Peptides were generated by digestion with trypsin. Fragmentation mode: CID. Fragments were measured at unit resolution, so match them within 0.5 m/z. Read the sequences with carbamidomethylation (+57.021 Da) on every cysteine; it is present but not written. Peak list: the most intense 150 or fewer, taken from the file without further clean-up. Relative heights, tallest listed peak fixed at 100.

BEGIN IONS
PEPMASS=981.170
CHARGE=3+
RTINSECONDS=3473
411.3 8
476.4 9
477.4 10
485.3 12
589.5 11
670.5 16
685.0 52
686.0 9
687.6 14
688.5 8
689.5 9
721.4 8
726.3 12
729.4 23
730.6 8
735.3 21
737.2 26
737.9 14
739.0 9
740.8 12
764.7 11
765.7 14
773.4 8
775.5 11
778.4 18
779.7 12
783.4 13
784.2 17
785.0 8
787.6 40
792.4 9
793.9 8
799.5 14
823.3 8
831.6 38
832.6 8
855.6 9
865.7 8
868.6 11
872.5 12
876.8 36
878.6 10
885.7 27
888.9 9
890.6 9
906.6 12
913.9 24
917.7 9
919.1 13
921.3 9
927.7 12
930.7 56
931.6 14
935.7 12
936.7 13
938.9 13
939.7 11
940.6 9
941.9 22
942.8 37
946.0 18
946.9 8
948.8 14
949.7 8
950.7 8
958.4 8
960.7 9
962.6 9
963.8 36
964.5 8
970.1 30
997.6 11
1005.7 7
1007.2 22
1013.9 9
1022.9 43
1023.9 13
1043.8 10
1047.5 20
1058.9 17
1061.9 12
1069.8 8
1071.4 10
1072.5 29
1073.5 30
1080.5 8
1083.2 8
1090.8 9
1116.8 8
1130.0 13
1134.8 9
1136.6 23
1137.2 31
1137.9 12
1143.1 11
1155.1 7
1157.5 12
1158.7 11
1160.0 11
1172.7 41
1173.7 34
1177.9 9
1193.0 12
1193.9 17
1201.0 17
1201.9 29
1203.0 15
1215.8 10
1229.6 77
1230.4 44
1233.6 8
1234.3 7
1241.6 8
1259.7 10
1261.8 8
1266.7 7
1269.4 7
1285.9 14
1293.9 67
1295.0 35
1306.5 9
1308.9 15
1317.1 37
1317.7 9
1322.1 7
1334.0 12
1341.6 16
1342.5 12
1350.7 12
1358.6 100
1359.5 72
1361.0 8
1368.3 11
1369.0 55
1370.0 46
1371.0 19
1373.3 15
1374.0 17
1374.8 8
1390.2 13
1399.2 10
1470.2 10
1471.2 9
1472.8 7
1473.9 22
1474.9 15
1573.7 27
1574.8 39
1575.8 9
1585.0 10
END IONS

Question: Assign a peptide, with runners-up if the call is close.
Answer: VPITEFDRDVWNTPNNIVNQLSELK
Probability correct: 99%

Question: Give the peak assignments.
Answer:
b11	1358.6
b11 isotope	1359.5
y8	930.7
y12	1369.0
y12++	685.0
y12 isotope	1370.0
b10	1172.7
b13++	787.6
y7	831.6
y22++	1317.1
b10 isotope	1173.7
b9	1073.5
y20++	1201.9
b13	1573.7
y15++	885.7
b12++	737.2
y23++	1373.3
y8 isotope	931.6
y5	589.5
y9	1043.8
y4	476.4
b21++	1233.6
y7 isotope	832.6
b4	411.3
b12	1472.8

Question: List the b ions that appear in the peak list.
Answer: b4, b9, b10, b11, b12, b13 and b21.